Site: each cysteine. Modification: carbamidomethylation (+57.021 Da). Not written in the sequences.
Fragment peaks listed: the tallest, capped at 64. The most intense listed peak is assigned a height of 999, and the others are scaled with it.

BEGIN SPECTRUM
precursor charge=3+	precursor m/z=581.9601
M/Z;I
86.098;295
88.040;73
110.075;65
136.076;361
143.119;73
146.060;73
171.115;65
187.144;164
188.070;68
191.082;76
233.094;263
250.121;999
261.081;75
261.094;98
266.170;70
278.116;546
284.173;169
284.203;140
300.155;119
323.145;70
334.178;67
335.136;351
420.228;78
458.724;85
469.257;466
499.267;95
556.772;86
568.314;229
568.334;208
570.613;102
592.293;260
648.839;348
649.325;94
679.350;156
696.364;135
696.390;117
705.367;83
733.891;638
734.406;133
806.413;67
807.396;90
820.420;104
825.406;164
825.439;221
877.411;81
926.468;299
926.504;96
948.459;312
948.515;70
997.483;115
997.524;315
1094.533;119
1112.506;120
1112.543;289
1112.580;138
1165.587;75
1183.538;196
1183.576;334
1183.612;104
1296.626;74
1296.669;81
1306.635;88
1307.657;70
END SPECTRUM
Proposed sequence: NYGILADATEQVGQHK (confidence 0.99)
Mods: none
Calculated monoisotopic mass: 1742.8588 Da
Error: -0.2 ppm
Measured neutral mass: 1742.858 Da
Order not fixed by the main ion series: N1-Y2, G13-Q14, H15-K16
Assignments:
a2: 250.121
y14++: 733.891
b2: 278.116
y4: 469.257
immonium Y: 136.076
b3: 335.136
y12++: 648.839
y11: 1183.576
y9: 997.524
y8: 926.468
immonium L/I: 86.098
y10: 1112.543
y11++: 592.293
y5: 568.314
y2: 284.173
y7: 825.406
y6-NH3: 679.350
y13-H2O++: 696.364
y10-H2O: 1094.533
internal LAD: 300.155
y6: 696.390
b2-NH3: 261.094
y9++: 499.267
y7-H2O: 807.396
y10++: 556.772
y13++: 705.367
y12: 1296.669
y11-H2O: 1165.587
internal GI-CO: 143.119
immonium D: 88.040
internal YGI: 334.178
y15-H2O++: 806.413
immonium H: 110.075
internal GI: 171.115

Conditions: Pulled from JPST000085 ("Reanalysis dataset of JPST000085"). The analysed material came from Homo sapiens. Conditions of this sample: strain: 585A1 induced pluripotent stem cell line; material: cells. Enzyme used for proteolysis: trypsin. Run on TripleTOF 5600.